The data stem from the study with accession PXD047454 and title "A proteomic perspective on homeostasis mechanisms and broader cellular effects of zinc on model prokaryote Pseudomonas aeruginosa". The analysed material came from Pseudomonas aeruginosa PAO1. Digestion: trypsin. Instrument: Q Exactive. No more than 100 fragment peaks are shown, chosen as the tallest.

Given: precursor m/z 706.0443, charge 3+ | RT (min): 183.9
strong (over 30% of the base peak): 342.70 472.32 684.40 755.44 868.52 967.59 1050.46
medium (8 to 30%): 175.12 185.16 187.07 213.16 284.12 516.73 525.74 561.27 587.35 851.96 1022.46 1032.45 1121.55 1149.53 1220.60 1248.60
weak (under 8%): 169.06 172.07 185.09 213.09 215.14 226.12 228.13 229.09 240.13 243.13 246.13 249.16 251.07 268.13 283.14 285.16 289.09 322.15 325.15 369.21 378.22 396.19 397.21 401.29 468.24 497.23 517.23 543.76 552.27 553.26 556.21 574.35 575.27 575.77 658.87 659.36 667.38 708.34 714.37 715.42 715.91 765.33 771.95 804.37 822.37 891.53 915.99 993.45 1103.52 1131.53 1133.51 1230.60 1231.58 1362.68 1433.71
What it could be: no reliable match
Observed mass: 2115.111 Da